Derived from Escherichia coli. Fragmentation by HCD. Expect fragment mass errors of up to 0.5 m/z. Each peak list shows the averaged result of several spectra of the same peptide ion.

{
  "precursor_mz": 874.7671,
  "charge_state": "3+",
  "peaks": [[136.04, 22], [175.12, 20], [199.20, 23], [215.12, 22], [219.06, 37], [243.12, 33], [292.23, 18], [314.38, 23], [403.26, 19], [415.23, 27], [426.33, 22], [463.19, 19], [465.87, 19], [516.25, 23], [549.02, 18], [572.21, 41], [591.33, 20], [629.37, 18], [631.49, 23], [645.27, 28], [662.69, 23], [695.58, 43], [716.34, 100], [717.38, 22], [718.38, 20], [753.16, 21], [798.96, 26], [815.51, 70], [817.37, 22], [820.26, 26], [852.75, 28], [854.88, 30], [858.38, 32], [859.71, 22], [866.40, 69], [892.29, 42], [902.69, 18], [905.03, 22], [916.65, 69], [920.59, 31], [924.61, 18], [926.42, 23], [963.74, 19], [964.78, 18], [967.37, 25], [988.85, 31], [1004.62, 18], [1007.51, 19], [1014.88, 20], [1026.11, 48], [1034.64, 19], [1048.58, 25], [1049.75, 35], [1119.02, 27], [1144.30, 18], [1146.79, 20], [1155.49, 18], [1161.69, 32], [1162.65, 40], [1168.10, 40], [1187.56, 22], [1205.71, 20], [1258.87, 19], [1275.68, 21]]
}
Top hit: FVDTDQWLQSQLNMTVAEIVER
Est. probability: 0.90
Molecular formula: C115H180N30O38S
Calculated monoisotopic mass: 2621.2796 Da
Intensity explained: 30%
Protein match: Shikimate kinase 2 (aroL, P0A6E1)
Taxon: Escherichia coli
Order not fixed by the main ion series: F1-T4, D5-W7, L8-L12, N13-M14, V20-E21
Marked peaks: 716.34 y6, 815.51 y7, 916.65 y8, 866.40 y15^2, 892.29 b7, 219.06 a2, 1161.69 y10, 645.27 y5, 516.25 y4, 717.38 y6 M+1, 175.12 y1, 463.19 b4, 403.26 y3